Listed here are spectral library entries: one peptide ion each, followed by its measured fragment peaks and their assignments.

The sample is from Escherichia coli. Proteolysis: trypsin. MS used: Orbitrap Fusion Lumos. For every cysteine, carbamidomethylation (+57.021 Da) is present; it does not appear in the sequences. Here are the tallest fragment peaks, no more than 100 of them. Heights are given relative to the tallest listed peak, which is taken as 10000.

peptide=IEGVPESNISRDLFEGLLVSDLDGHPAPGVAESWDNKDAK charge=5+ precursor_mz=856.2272
120.0808;608 (immonium F)
129.1024;1644 (y_1-H2O)
136.0757;436
147.1128;398 (y_1)
159.0917;726 (immonium W)
167.0928;440 (y_3^2+)
185.1649;486 (internal-LV-CO)
187.0713;943 (internal-EG)
199.1077;1241 (internal-PE-CO)
201.1232;442 (y_2-NH3)
213.1597;383 (internal-LV)
215.1390;4712 (a_2)
218.1499;1711 (y_2)
226.1183;458 (internal-APG)
227.1026;1761 (internal-PE)
240.1342;578
243.1339;6729 (b_2)
258.1447;388
284.1969;449 (internal-GLL)
286.1399;759 (internal-EGV)
300.1552;10000 (b_3)
314.1345;435 (internal-PES)
333.1765;673 (y_3)
334.1393;399 (internal-FEG)
371.2287;3860 (a_4)
399.2239;1188 (b_4)
428.1779;521 (internal-PESN)
450.2151;1260
492.7588;1088
506.7569;762
541.2623;637 (internal-PESNI)
566.2944;489
575.3152;1560 (y_5)
580.2915;781
597.2634;1232
625.2574;1621
630.8159;367
644.8125;1279
664.8148;416
673.3229;4961
690.3423;1023 (y_6)
696.3312;796
708.8395;1459 (y_13^2+)
715.8673;2289
724.3234;845
729.8641;1248
730.3670;1484
772.9114;532
784.3935;411
786.4088;1178
792.8861;911 (y_15^2+)
793.3387;682
808.3950;389
809.4133;504
837.4088;407
842.3677;465
876.4192;759 (y_7)
889.9269;1134 (y_17^2+)
892.4134;395
899.4241;715
918.4685;545
947.4352;580 (y_18^2+)
963.4526;1244 (y_8)
970.9783;483
996.9415;646
1003.9808;634 (y_19^2+)
1005.5034;423
1012.5029;891
1046.4766;405
1061.4961;582 (y_20^2+)
1062.5110;618
1092.4984;495 (y_9)
1096.5037;499 (y_21-NH3^2+)
1105.0114;1768 (y_21^2+)
1119.5392;793
1134.0609;440
1145.5432;426
1146.5439;538
1148.5668;463
1154.5453;1589 (y_22^2+)
1159.5747;829
1163.5314;948 (y_10)
1199.5347;484
1202.5754;546 (y_23-NH3^2+)
1211.0883;1282 (y_23^2+)
1218.6002;752
1221.9237;444
1232.6218;504
1288.6152;865
1293.6262;523 (y_36^3+)
1294.6400;523
1345.6360;1748
1361.1627;380
1367.6274;461
1416.6770;2913 (y_13)
1430.7273;432
1458.7229;1531
1571.8093;383
1572.8131;458
1584.7679;3108 (y_15)
P(correct): 0.99

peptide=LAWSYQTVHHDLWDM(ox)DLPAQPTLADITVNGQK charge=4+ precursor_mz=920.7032
120.0807;1606
129.1021;1991 (y_1-H2O)
136.0758;3750 (immonium Y)
141.1022;1333 (internal-PA-CO)
147.1127;1528 (y_1)
155.0813;817
157.1334;1863 (a_2)
159.0916;5211 (immonium W)
169.0969;3277 (internal-PA)
171.1126;1852 (internal-PT-CO)
173.1282;1979 (internal-TV-CO)
175.1186;1193
178.2827;1973
181.0969;2671 (internal-PT-H2O)
183.1492;1279
185.1282;1742 (b_2)
186.1234;2545
197.1282;836 (internal-TL-H2O)
199.1076;2743 (internal-PT)
201.1233;3537 (internal-TV)
204.1342;816
215.1385;1161 (internal-TL)
225.1233;767
228.1345;954
252.1341;1061
265.1179;1248
268.1651;1496
274.1182;916 (internal-WS)
282.1809;1048 (internal-LPA)
288.2026;842
294.1806;1493 (internal-PTL-H2O)
297.1555;7330 (internal-PAQ)
300.1548;888 (internal-LAD)
312.1914;1398 (internal-PTL)
315.1654;978 (y_3-NH3)
332.1924;2551 (y_3)
371.2082;899 (b_3)
376.1527;1180 (internal-M(ox)DL)
378.0958;1239 (internal-DM(ox)D)
383.1915;1186
383.2285;994 (internal-PTLA)
429.2087;1247 (y_4-NH3)
446.2356;4103 (y_4)
458.2398;1251 (b_4)
498.2560;2242 (internal-PTLAD)
501.7906;797
545.3043;1785 (y_5)
564.1763;853 (internal-WDM(ox)D)
568.3091;966
584.3515;814
585.3361;1649
628.8463;2607 (y_12^2+)
646.3515;7473 (y_6)
655.3005;914
683.8708;1206 (y_13-H2O^2+)
726.3569;1677 (b_12^2+)
740.3803;902
759.4357;3479 (y_7)
784.8516;894
805.3973;1239
819.3937;1076 (b_13^2+)
819.8975;1659 (b_13^2+ 13C)
835.4016;978
874.4629;7216 (y_8)
876.9095;2466 (b_14^2+)
879.8896;1212
892.2051;1012
915.8784;1588
916.3790;1953
928.4825;1162
945.4973;6898 (y_9)
950.9263;1488
958.4263;1562
972.9286;907
975.9424;1952
977.5042;1435
998.9362;1208 (b_16-H2O^2+)
1007.9407;10000 (b_16^2+)
1050.4861;1742
1055.4749;1195 (b_17-H2O^2+)
1056.4935;840
1058.5869;3225 (y_10)
1064.4821;6619 (b_17^2+)
1087.5482;1153
1127.5361;899
1148.5305;1271 (b_19^2+)
1149.0323;2687 (b_19^2+ 13C)
1157.0386;1368
1169.6141;1276
1212.5565;2056 (b_20^2+)
1213.0593;3348 (b_20^2+ 13C)
1227.6067;922
1238.6804;1294 (y_12-H2O)
1255.6024;2575
1256.6869;6143 (y_12)
1338.6255;885 (b_11)
1451.7133;1663 (b_12)
1493.6423;832
1638.8071;912
1964.9937;849
P(correct): 0.98